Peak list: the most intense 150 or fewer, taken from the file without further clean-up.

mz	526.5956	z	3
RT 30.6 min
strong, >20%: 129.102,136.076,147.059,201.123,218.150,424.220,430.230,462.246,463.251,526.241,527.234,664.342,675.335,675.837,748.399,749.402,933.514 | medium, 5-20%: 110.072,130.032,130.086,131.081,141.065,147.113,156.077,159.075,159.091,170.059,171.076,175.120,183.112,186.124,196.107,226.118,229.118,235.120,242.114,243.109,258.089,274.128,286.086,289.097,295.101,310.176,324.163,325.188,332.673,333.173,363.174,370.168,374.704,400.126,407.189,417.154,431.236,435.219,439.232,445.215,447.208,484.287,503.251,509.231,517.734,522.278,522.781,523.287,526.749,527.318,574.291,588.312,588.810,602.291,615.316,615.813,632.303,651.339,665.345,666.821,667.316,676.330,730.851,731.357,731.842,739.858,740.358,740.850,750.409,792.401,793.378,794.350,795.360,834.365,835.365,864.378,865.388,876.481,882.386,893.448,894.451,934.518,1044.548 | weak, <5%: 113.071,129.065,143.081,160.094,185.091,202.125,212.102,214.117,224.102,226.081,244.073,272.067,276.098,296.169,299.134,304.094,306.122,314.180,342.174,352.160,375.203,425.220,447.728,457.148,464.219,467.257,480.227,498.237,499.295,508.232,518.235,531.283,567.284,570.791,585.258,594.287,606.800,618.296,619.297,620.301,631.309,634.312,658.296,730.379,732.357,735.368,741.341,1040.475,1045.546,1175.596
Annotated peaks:
- 129.102: y1-H2O
- 130.086: y1-NH3
- 136.076: imm(Y)
- 147.113: y1
- 201.123: a2
- 202.125: a2 13C
- 229.118: b2
- 310.176: y2
- 314.180: internal QGK
- 325.188: internal PQV
- 342.174: internal QVN
- 374.704: y6++
- 375.203: y6++ 13C
- 407.189: y3-NH3
- 417.154: internal C(pam)NQ
- 424.220: y3
- 425.220: y3 13C
- 439.232: internal PQVN
- 464.219: b8++
- 467.257: y8++
- 522.781: y9-NH3++
- 523.287: y4
- 588.312: y10++
- 588.810: y10++ 13C
- 602.291: internal PQVNY
- 634.312: y5-NH3
- 651.339: y5
- 666.821: y11-NH3++
- 675.335: y11++
- 675.837: y11++ 13C
- 730.851: y12-H2O++
- 739.858: y12++
- 740.358: y12++ 13C
- 748.399: y6
- 749.402: y6 13C
- 750.409: y6 13C2
- 933.514: y8
- 934.518: y8 13C
- 1044.548: y9-NH3
- 1045.546: y9-NH3 13C
Candidates, best first: {"VEC(pam)NQGKPQVNYK": "90%"}
Molecular formula: C67H108N20O22S
Mass error: -1.1 ppm
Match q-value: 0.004
Taxon: Segatella baroniae
Neutral mass: 1576.765 Da

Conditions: Sample from Segatella baroniae B14. Sample conditions: strain: B14; material: cells; medium: M2-B. The peptides result from digestion with trypsin. Acquisition details: instrument Q Exactive HF, fragmentation HCD.